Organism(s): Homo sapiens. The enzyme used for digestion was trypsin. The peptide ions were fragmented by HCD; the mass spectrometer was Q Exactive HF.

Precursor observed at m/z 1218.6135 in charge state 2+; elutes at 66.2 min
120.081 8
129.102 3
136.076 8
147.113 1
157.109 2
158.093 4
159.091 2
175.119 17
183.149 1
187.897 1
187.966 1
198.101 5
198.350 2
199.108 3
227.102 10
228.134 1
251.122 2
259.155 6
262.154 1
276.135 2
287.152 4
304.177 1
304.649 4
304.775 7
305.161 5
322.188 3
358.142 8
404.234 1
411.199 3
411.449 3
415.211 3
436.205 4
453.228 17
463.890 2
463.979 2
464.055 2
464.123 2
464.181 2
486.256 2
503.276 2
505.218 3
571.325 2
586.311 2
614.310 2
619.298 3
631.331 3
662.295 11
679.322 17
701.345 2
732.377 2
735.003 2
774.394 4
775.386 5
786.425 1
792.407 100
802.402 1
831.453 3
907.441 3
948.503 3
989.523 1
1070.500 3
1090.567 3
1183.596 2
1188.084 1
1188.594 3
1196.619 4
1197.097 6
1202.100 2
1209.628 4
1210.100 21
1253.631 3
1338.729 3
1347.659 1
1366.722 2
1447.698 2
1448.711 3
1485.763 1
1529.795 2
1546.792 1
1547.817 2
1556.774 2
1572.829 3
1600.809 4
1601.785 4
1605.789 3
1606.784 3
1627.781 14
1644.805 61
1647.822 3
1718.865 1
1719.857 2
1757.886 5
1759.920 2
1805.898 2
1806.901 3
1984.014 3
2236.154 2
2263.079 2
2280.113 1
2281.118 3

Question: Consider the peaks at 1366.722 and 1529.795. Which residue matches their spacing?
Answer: Peak-to-peak difference 163.073; matches tyrosine (Y), residue mass 163.063.

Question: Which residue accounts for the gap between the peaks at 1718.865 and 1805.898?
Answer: The distance between the peaks is 87.033, which fits the residue mass of serine (S), 87.032.

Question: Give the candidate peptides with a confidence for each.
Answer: RFQAQSLGTTYIYDIPEMFR (confident, 99%)

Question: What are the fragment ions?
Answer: y6 = 792.407; b14 = 1644.805; precursor-NH3^2 = 1210.100; y3 = 453.228; y1 = 175.119; y5 = 679.322; b14-NH3 = 1627.781; y5-NH3 = 662.295; int PE = 227.102; imm(F) = 120.081; int PEM = 358.142; imm(Y) = 136.076; y6-NH3 = 775.386; b15 = 1757.886; y2-NH3 = 305.161; y6-H2O = 774.394; b2-NH3 = 287.152; y3-NH3 = 436.205; y1-NH3 = 158.093; b5 = 631.331; a12 = 1338.729; y19 iso1 = 2281.118; y13 iso1 = 1606.784; b11 = 1253.631; y15 iso1 = 1806.901; y7 = 907.441; b10 = 1090.567; b7 = 831.453; b3-NH3 = 415.211; y13 = 1605.789; b17 = 1984.014; int PE-CO = 199.108; y2 = 322.188; y11 iso1 = 1448.711; y8 = 1070.500; y15 = 1805.898; b13 = 1529.795; b5-NH3 = 614.310; int FQ = 276.135; b6-NH3 = 701.345; y14 iso1 = 1719.857; b4 = 503.276; b12 = 1366.722; y9 = 1183.596; y11 = 1447.698; y19-NH3 = 2263.079; y1-H2O = 157.109; a3 = 404.234; b9 = 989.523; b2 = 304.177; y19 = 2280.113; y14 = 1718.865

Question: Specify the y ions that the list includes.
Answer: y1, y2, y3, y5, y6, y7, y8, y9, y11, y13, y14, y15 and y19.

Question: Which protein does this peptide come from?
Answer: Acetyl-CoA carboxylase 1 (ACACA, Q13085), residues 1587 to 1606.

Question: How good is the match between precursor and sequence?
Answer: Theory gives m/z 1218.6045; the error is then +7.4 ppm.